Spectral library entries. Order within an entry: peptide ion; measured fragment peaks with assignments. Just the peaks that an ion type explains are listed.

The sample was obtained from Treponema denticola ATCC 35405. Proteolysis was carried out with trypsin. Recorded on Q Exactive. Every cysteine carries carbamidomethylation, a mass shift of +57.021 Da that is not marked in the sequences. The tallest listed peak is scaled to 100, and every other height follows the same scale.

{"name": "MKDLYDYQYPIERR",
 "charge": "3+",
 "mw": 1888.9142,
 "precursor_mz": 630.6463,
 "ions": {"136.076": [94, "immonium Y"], "166.114": [9, "y2²⁺"], "175.119": [62, "y1"], "201.123": [36, "int. DL-CO"], "229.118": [21, "int. DL"], "243.115": [5, "b2-NH3"], "244.129": [8, "int. KD"], "251.102": [10, "int. YD-CO"], "260.143": [13, "b2"], "279.098": [15, "int. YD"], "292.129": [23, "int. YQ"], "313.210": [6, "y2-H2O"], "314.193": [7, "y2-NH3"], "331.220": [22, "y2"], "335.703": [11, "y5²⁺"], "340.186": [6, "int. PIE"], "357.212": [5, "int. KDL"], "375.169": [16, "b3"], "392.182": [14, "int. DLY"], "407.154": [7, "int. DYQ"], "417.236": [11, "y6²⁺"], "481.264": [6, "y7²⁺"], "496.288": [9, "int. PIER"], "507.208": [11, "int. DLYD"], "562.796": [100, "y8²⁺"], "570.217": [5, "int. YDYQ"], "620.310": [14, "y9²⁺"], "653.373": [40, "y5-NH3"], "670.399": [21, "y5"], "701.841": [24, "y10²⁺"], "758.383": [45, "y11²⁺"], "807.386": [6, "y12-NH3²⁺"], "815.897": [56, "y12²⁺"], "833.464": [9, "y6"], "879.944": [9, "y13²⁺"], "944.500": [9, "y7-NH3"], "1107.557": [9, "y8-NH3"], "1222.587": [11, "y9-NH3"]}}
Certainty: high

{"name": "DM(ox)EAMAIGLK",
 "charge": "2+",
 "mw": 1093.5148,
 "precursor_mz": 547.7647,
 "ions": {"129.102": [76, "y1-H2O"], "130.086": [60, "y1-NH3"], "147.113": [100, "y1"], "199.071": [54, "b2-CH4SO"], "242.150": [19, "int. AIG"], "245.059": [7, "b2-H2O"], "260.197": [28, "y2"], "263.070": [56, "b2"], "274.122": [24, "int. AMA"], "314.117": [24, "int. EAM-H2O"], "317.218": [88, "y3"], "328.113": [22, "b3-CH4SO"], "332.127": [22, "int. EAM"], "373.188": [10, "int. MAIG"], "392.112": [20, "b3"], "399.150": [17, "b4-CH4SO"], "403.163": [19, "int. EAMA"], "430.303": [47, "y4"], "463.149": [8, "b4"], "501.339": [39, "y5"], "601.227": [10, "b6-CH4SO"], "632.380": [38, "y6"], "703.418": [43, "y7"], "814.446": [11, "y8-H2O"], "832.460": [29, "y8"]}}
Certainty: high

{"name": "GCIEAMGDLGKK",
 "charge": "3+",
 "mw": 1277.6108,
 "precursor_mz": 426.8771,
 "ions": {"129.102": [100, "y1-H2O"], "130.086": [21, "y1-NH3"], "133.043": [5, "immonium C(cam)"], "147.113": [26, "y1"], "190.064": [15, "a2"], "218.059": [43, "b2"], "275.208": [10, "y2"], "299.208": [7, "int. LGK"], "304.096": [17, "int. MGD"], "314.171": [9, "int. IEA"], "332.229": [28, "y3"], "343.163": [4, "int. GDLG"], "374.706": [5, "y7²⁺"], "375.133": [6, "int. AMGD"], "445.313": [34, "y4"], "465.738": [6, "y9-H2O²⁺"], "474.201": [5, "int. CIEA"], "560.341": [8, "y5"], "599.351": [4, "y6-H2O"], "617.361": [37, "y6"], "748.403": [15, "y7"], "819.439": [17, "y8"], "948.479": [9, "y9"]}}
Certainty: high

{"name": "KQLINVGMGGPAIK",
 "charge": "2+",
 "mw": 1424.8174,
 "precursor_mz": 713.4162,
 "ions": {"129.102": [100, "y1-H2O"], "130.086": [25, "y1-NH3"], "141.102": [12, "int. PA-CO"], "147.113": [36, "y1"], "169.097": [9, "int. PA"], "212.103": [10, "int. GGP"], "214.155": [9, "int. QL-CO"], "226.119": [30, "int. GPA"], "228.135": [9, "int. IN"], "239.150": [21, "b2-H2O"], "240.134": [27, "b2-NH3"], "242.150": [12, "int. QL"], "257.161": [15, "b2"], "260.197": [12, "y2"], "283.140": [13, "int. GGPA"], "352.236": [9, "b3-H2O"], "353.217": [7, "b3-NH3"], "355.234": [6, "int. QLI"], "370.245": [13, "b3"], "428.287": [21, "y4"], "483.330": [7, "b4"], "485.308": [13, "y5"], "542.330": [23, "y6"], "673.370": [9, "y7"], "730.392": [40, "y8"], "829.461": [11, "y9"], "943.503": [31, "y10"], "998.548": [13, "b10"], "1056.584": [19, "y11"], "1169.671": [18, "y12"]}}
Certainty: high

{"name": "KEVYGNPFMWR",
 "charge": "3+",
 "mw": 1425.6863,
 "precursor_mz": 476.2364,
 "ions": {"120.081": [24, "immonium F"], "136.076": [52, "immonium Y"], "158.092": [13, "y1-NH3"], "159.092": [22, "immonium W"], "172.071": [5, "int. GN"], "175.119": [65, "y1"], "217.134": [36, "int. PF-CO"], "235.144": [9, "int. VY-CO"], "240.134": [16, "b2-H2O"], "241.118": [11, "b2-NH3"], "245.129": [18, "int. PF"], "258.145": [10, "b2"], "263.139": [7, "int. VY"], "290.134": [16, "int. MW-CO"], "318.127": [8, "int. MW"], "329.219": [5, "a3"], "335.135": [8, "int. YGN"], "339.203": [12, "b3-H2O"], "344.172": [32, "y2-NH3"], "357.213": [21, "b3"], "361.198": [39, "y2"], "368.683": [17, "y5²⁺"], "376.170": [6, "int. PFM"], "492.238": [100, "y3"], "520.277": [8, "b4"], "559.290": [6, "b5-H2O"], "577.299": [20, "b5"], "622.281": [5, "y4-NH3"], "639.307": [94, "y4"], "674.314": [31, "b6-NH3"], "691.339": [22, "b6"], "736.359": [44, "y5"]}}
Certainty: high